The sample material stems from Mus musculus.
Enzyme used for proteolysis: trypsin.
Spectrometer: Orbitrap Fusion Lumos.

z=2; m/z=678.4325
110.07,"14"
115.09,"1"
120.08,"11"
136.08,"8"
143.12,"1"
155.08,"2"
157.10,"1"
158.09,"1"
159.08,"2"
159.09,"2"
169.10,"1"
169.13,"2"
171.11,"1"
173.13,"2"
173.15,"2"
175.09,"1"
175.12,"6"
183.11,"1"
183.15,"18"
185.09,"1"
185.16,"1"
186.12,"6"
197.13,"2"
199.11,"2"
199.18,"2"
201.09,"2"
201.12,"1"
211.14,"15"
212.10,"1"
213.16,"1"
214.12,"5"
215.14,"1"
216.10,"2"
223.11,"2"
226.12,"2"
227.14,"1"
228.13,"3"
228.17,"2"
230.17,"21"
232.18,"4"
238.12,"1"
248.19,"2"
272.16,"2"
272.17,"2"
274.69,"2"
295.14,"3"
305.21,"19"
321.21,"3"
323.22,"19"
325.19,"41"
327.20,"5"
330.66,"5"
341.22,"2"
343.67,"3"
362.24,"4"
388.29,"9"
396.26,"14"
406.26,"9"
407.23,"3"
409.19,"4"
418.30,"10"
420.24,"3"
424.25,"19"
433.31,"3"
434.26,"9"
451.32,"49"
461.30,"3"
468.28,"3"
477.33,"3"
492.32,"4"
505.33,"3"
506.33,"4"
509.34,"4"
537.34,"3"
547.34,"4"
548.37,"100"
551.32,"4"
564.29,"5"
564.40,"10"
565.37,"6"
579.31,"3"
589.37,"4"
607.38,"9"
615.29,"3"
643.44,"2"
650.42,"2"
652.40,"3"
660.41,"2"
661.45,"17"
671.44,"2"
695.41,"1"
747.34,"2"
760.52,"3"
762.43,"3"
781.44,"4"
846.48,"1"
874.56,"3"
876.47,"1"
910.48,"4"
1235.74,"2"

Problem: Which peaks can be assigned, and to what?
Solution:
b2+: 159.08
b3+: 272.16
whole tag: 305.21
int. PLN: 325.19
int. LNV: 327.20
int. PLNV: 424.25
y1-H2O+: 433.31
y1+: 451.32
int. PLNVL: 537.34
y2+: 548.37
b6-NH3+: 579.31
y3-H2O+: 643.44
y3+: 661.45
b7+: 695.41
y4+: 760.52
y5+: 874.56

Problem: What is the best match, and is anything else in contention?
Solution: TGIPLNVLPK[TMTpro]
ID confidence: 0.99

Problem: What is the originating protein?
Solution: Protein LTV1 homolog (Ltv1, Q6NSQ7), residues 377 to 386.

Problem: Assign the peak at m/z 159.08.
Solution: The ion at m/z 159.08 is b2+, corresponding to the first 2 residues (TG), charge 1+.

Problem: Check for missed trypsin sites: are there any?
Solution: Missed sites: 0.

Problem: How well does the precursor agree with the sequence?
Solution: With a calculated m/z of 678.4327, the error comes to -0.3 ppm.